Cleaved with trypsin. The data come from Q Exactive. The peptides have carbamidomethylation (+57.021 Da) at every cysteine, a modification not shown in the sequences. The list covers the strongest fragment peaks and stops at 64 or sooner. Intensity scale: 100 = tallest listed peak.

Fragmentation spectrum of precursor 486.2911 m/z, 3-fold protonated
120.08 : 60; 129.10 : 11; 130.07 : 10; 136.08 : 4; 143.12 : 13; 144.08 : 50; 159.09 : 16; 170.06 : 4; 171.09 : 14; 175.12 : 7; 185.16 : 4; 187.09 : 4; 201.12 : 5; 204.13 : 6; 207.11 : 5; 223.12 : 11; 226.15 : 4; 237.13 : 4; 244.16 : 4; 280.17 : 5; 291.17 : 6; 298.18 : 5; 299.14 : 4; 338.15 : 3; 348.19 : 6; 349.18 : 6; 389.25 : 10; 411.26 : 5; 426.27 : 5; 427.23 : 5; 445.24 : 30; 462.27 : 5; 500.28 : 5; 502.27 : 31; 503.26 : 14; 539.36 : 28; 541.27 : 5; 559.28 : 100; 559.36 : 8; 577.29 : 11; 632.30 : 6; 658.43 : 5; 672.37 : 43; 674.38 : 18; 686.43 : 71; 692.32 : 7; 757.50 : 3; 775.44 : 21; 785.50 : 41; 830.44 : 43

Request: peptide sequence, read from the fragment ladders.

Precursor record: m/z 486.2911 | charge 3+ | neutral mass 1455.851 Da.

y ions, from the C-terminus, starting at water plus a proton (19.018):
y2 204.13: +185.11 = a gap that fits G + K (order open)
y3 291.17: +87.04 = S
y4 348.19: +57.02 = G
y5 445.24: +97.05 = P
y6 502.27: +57.03 = G
y7 559.28: +57.01 = G
y8 672.37: +113.09 = L/I
Between the last y ion and the whole peptide (MH+): 784.49 = unidentified residues

b ions: N-terminus first, starting mass one proton (1.007):
b2 226.15: +225.14 = a gap that fits K + P (order open)
b4 426.27: +200.12 = a gap that fits L/I + S, or T + V (order open)
b5 539.36: +113.09 = L/I
b6 686.43: +147.07 = F
b7 785.50: +99.07 = V

So far the sequence reads [225.14 Da][200.12 Da]LFVLGGPGS[185.11 Da], with masses in place of the unread parts. Read L as L or I.

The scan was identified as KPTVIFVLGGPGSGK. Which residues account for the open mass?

- KP: calculated 225.148, observed 225.14
- TV: calculated 200.116, observed 200.12
- GK: calculated 185.116, observed 185.11
Calculated mass 1455.845 Da; observed 1455.851 Da.

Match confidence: 99%
Assigned peaks:
559.28 y(7)
686.43 b(6)
120.08 imm. F
672.37 y(8)
785.50 b(7)
502.27 y(6)
445.24 y(5)
539.36 b(5)
129.10 y(1)-H2O
223.12 y(5)²⁺
348.19 y(4)
291.17 y(3)
204.13 y(2)
426.27 b(4)
280.17 int(PTV-H2O)
427.23 y(5)-H2O
298.18 int(PTV)
541.27 y(7)-H2O
201.12 int(TV)
299.14 int(GPGS)
226.15 b(2)
757.50 a(7)